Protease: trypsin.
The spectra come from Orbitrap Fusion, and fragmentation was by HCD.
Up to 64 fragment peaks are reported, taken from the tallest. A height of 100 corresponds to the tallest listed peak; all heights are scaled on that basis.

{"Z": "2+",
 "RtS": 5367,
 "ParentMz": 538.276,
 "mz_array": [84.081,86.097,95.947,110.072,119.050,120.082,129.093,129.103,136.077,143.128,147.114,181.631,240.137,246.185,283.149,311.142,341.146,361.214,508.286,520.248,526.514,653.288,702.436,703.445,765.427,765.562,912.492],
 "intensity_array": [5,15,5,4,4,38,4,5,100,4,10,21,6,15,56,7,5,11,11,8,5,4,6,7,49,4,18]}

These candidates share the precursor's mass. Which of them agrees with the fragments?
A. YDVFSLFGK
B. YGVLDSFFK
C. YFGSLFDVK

YFGSLFDVK, candidate C. Counting the matched b and y ions gives 2 for A, 2 for B and 7 for C.

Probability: 0.99
Peak annotations: 147.11 [y1] | 246.19 [y2] | 361.21 [y3] | 508.29 [y4] | 765.43 [y7] | 912.49 [y8] | 311.14 [b2] | 129.10 [y1-H2O] | 283.15 [a2] | 84.08 [immonium K-NH3] | 86.10 [immonium L/I] | 120.08 [immonium F] | 136.08 [immonium Y]